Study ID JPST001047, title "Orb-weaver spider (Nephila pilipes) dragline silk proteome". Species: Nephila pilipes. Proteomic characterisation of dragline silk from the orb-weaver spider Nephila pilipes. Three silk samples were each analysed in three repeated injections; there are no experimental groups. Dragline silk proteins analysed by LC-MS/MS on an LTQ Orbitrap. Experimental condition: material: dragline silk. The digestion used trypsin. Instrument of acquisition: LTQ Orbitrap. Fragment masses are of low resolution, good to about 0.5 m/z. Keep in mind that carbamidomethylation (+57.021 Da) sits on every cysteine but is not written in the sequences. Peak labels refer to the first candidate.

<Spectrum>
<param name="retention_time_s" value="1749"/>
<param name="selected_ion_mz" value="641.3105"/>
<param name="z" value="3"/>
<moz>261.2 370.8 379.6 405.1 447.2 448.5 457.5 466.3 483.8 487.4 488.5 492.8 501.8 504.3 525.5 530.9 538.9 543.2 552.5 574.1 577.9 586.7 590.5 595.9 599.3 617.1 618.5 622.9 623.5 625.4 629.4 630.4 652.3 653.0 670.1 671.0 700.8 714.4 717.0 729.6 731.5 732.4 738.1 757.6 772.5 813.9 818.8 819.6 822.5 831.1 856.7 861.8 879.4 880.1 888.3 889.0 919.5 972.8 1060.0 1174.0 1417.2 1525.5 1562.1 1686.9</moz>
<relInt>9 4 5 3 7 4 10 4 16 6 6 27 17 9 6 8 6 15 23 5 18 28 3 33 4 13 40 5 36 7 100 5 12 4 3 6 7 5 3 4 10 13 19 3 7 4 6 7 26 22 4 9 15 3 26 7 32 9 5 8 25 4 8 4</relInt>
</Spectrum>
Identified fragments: 261.2 is y2, 447.2 is y4, 504.3 is y5, 732.4 is y7, 819.6 is y8, 599.3 is b6, 757.6 is b8, 466.3 is b10++, 501.8 is b11++, 552.5 is b12++, 595.9 is b13++, 738.1 is b16++, 888.3 is b19++, 714.4 is y7-H2O, 530.9 is y11-H2O++, 457.5 is b10-H2O++, 492.8 is b11-H2O++, 543.2 is b12-H2O++, 586.7 is b13-H2O++, 700.8 is b15-H2O++, 822.5 is b18-H2O++, 879.4 is b19-H2O++, 652.3 is b14++ or b7-H2O
Best candidate: NRAEAGASSSATSIN[+0.9840]GSVNK - 0.45; N[+0.9840]RAEAGASSSATSINGSVNK - 0.40; NRAEAGASSSATSINGSVNK selected as M+1 - 0.05
Source protein: Uncharacterized protein (NPIL_72661, A0A8X6MMH5); Measured neutral mass: 1920.910 Da